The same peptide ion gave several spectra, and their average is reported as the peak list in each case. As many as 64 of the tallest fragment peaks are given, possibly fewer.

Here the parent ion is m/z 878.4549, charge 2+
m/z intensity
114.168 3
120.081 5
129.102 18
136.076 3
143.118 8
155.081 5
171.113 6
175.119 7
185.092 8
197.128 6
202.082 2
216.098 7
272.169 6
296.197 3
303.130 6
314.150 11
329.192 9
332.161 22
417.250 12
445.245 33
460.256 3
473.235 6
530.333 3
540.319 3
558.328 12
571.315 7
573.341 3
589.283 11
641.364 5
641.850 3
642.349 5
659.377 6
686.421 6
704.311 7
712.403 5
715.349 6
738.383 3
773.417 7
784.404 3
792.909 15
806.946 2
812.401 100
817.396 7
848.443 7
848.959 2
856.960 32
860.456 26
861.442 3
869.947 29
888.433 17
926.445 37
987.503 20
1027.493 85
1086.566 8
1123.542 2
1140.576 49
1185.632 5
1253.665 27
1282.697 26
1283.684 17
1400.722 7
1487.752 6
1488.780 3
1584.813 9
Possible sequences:
- AVTN(+0.98)SPVVVALDYHNR (prob. 99%)
Mods: deamidation on N4
Formula: C77H122N22O25
Calculated mass: 1754.8951 Da
Share of listed intensity explained: 21%
Protein: Orotidine 5'-phosphate decarboxylase (pyrF, P08244)
Residues: 11-26
Organism: Escherichia coli
Peaks accounted for:
- 175.119: y1
- 589.283: y4
- 704.311: y5
- 817.396: y6
- 888.433: y7
- 987.503: y8
- 1086.566: y9
- 1185.632: y10
- 1282.697: y11
- 641.850: y11^2
- 171.113: b2
- 784.404: y14-18^2
- 143.118: a2
- 869.947: precursor-17^2
- 136.076: imm(Y)
- 1283.684: y11 iso1

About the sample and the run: The sample under study is from Escherichia coli. Fragmentation technique: HCD.